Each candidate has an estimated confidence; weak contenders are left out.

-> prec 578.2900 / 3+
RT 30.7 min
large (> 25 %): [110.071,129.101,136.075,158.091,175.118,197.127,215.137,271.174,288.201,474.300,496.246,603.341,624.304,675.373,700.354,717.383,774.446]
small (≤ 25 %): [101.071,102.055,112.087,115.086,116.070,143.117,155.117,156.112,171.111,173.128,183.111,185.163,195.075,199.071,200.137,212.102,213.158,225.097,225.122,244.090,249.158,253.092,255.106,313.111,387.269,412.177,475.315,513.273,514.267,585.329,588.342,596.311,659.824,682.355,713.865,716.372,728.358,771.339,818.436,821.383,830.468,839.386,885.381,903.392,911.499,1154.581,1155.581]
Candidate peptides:
- ELDRQM[Oxidation]NLNESVLR (secure, 99%)
Chemical formula: C70H121N23O26S
Theoretical neutral mass: 1731.8574 Da
Intensity explained: 46%
Backbone bonds with an ion: 7 of 13
Protein's organism: Streptomyces coelicolor
Precursor neutral mass: 1731.848 Da
Ions assigned: 175.12 -> y1 | 288.20 -> y2 | 387.27 -> y3 | 474.30 -> y4 | 603.34 -> y5 | 717.38 -> y6 | 830.47 -> y7 | 903.39 -> b7 | 158.09 -> y1-NH3 | 271.17 -> y2-NH3 | 585.33 -> y5-H2O | 700.35 -> y6-NH3 | 225.12 -> b2-H2O | 496.25 -> b4-H2O | 624.30 -> b5-H2O | 771.34 -> b6-H2O | 885.38 -> b7-H2O | 102.06 -> a1 | 215.14 -> a2 | 185.16 -> internal VL-CO | 213.16 -> internal VL | 244.09 -> internal NE | 513.27 -> internal LDRQ | 101.07 -> imm(Q) | 112.09 -> imm(R-NH3)
Probably co-isolated: KAVLYGADHVSLQTAR (3+, m/z 576.98): 200.14 -> b2 | 588.34 -> y5 | 675.37 -> y6 | 774.45 -> y7 | 818.44 -> b8 | 911.50 -> y8 | 1154.58 -> y11

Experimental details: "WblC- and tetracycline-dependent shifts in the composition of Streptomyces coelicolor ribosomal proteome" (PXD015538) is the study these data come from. Sample source (organism): Streptomyces coelicolor A3(2). Sample conditions: strain: A3(2); material: 70S ribosome fraction; genotype: wild type; treatment: untreated. Cleaved with trypsin. Instrument used: Q Exactive. Fragmentation used: HCD.